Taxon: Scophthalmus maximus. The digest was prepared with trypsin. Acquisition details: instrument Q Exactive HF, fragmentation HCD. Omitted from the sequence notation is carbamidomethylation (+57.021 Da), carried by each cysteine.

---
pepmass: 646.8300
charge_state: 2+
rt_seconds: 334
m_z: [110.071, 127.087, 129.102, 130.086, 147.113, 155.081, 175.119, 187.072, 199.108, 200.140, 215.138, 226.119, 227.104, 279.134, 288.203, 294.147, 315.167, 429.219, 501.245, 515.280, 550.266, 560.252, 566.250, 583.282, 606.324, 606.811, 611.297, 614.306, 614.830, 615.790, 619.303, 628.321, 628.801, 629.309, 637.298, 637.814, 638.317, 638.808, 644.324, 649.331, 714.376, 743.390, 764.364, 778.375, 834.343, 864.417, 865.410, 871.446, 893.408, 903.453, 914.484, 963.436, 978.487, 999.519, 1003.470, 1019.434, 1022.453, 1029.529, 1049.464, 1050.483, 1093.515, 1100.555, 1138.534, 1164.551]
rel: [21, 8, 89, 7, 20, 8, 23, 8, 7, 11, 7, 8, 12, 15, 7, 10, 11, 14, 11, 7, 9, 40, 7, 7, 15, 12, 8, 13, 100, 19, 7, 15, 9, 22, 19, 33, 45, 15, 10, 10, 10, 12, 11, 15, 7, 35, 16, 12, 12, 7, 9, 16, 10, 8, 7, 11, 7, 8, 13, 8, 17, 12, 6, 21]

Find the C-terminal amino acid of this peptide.
Lysine, written K.

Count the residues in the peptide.
A total of 11 residues.

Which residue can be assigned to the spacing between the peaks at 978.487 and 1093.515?
That is a gap of 115.028, so it matches aspartate (D) (residue mass 115.027).

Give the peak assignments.
y1 at 147.113 | y2 at 294.147 | y4 at 550.266 | y5 at 649.331 | y6 at 778.375 | y8 at 978.487 | y9 at 1093.515 | y10 at 1164.551 | b2 at 200.140 | b3 at 315.167 | b5 at 515.280 | b6 at 644.324 | b7 at 743.390 | b8 at 871.446 | b9 at 999.519 | y1-H2O at 129.102 | y1-NH3 at 130.086 | y6-CH4SO at 714.376 | y10-CH4SO at 1100.555 | precursor-CH4SO++ at 614.830 | precursor-H2O++ at 637.814 | precursor-NH3++ at 638.317

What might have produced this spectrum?
KADSIEVQQM[Oxidation]K
How sure: almost certain, 99%
Other candidates: none

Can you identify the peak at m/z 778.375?
That peak, m/z 778.375, is y6: the last 6 residues (EVQQMK), charge 1+.